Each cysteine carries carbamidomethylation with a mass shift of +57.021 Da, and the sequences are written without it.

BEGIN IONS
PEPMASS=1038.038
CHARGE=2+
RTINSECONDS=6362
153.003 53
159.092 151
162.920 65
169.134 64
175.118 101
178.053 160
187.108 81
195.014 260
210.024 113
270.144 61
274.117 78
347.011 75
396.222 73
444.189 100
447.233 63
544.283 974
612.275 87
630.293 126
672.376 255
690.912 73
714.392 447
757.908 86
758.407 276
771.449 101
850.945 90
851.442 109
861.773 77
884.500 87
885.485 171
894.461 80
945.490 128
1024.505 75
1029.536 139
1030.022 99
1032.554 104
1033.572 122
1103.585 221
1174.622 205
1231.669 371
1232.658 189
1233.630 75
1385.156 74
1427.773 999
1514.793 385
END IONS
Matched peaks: 159.092 imm. W | 175.118 y1 | 187.108 b2 | 270.144 b3-18 | 274.117 int SW | 396.222 int PVGAA | 447.233 y4 | 544.283 y5 | 630.293 b6-18 | 672.376 y6 | 714.392 y14^2+ | 757.908 y15^2+ | 771.449 y7 | 850.945 y16^2+ | 851.442 y16^2+ M+1 | 885.485 y8 | 894.461 y17^2+ | 1029.536 p-17^2+ | 1032.554 y9 | 1103.585 y10 | 1174.622 y11 | 1231.669 y12 | 1427.773 y14 | 1514.793 y15
First choice: VSTSWSPVGAAFNVKPQGSR
Certainty: confident
Runners-up: none in contention
Mods: none
Formula: C92H143N27O28
Explained intensity: 71%
Cleavages seen: 15 of 19
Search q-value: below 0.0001
Protein: Mitochondrial intermediate peptidase (MIPEP, Q99797)
Neutral mass: 2074.061 Da

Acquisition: Organisms in this study: Homo sapiens and Mus musculus. The peptides result from digestion with trypsin. The mass spectrometer used for acquisition was Q Exactive.